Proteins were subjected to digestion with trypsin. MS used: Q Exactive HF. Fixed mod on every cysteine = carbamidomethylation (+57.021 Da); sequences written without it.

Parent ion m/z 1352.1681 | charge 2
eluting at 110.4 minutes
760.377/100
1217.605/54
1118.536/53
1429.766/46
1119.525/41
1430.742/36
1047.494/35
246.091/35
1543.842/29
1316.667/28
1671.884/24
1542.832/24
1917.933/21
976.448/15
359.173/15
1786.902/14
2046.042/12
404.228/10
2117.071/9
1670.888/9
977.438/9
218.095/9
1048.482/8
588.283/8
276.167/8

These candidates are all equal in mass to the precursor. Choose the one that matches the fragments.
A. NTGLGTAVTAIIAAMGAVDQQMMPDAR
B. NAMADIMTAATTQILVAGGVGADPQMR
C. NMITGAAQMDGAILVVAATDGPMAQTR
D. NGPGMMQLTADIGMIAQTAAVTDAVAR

(C)
Matched b and y ions stand at 1 for A, 0 for B, 14 for C and 0 for D.

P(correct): 99%
What each peak is: y2 +TR at 276.17, y3 +Q at 404.23, y7 at 760.38, y9 +TD at 976.45, y10 +A at 1047.49, y11 +A at 1118.54, y12 +V at 1217.61, y13 +V at 1316.67, y14 +L at 1429.77, y15 +I at 1542.83, y17 +GA at 1670.89, b2 +NM at 246.09, b3 +I at 359.17, b6 +TGA at 588.28, a2 at 218.10, y15 isotope at 1543.84